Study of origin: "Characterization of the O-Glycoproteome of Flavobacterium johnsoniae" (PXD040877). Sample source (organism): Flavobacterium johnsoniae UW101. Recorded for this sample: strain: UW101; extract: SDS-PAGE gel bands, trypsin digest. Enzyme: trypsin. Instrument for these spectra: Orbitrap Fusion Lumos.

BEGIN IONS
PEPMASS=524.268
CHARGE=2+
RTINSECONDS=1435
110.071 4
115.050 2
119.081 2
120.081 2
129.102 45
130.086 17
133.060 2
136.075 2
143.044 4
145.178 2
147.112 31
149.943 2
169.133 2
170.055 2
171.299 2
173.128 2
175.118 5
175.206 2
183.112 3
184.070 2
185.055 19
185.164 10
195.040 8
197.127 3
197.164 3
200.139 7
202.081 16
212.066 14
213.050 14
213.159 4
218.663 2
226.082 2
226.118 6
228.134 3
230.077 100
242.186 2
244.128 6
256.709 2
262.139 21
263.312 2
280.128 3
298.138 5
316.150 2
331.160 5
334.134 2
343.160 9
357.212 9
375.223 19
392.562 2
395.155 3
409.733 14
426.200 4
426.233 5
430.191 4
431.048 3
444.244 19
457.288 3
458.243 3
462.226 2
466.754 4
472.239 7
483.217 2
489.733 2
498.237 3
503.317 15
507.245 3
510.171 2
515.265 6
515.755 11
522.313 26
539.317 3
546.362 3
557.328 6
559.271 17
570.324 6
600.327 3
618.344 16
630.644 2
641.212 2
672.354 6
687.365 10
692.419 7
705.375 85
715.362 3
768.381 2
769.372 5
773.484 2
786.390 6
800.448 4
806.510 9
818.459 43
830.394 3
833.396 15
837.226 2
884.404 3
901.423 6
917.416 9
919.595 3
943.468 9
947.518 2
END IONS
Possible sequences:
1) DNLSDKLDK	99%
Modified residues: none; Molecular formula: C43H74N12O18; Calculated mass: 1046.5244 Da; Cleavages seen: 8 of 8; Protein match: Signal recognition particle protein (ffh, A5FNE4); Neutral mass: 1046.521 Da; Order not shown by the fragments: none
Peak annotations: 147.112 y1, 262.139 y2, 375.223 y3, 503.317 y4, 618.344 y5, 705.375 y6, 818.459 y7, 409.733 y7^2, 466.754 y8^2, 230.077 b2, 343.160 b3, 430.191 b4, 786.390 b7, 901.423 b8, 129.102 y1-H2O, 130.086 y1-NH3, 244.128 y2-H2O, 357.212 y3-H2O, 687.365 y6-H2O, 800.448 y7-H2O, 458.243 y8-NH3^2, 212.066 b2-H2O, 213.050 b2-NH3, 768.381 b7-H2O, 769.372 b7-NH3, 884.404 b8-NH3, 202.081 a2, 515.265 precursor-H2O^2, 515.755 precursor-NH3^2, 200.139 internal-NL-CO, 228.134 internal-NL, 242.186 internal-KL, 298.138 internal-LSD-H2O, 316.150 internal-LSD, 331.160 internal-SDK, 444.244 internal-LSDK, 472.239 internal-DKLD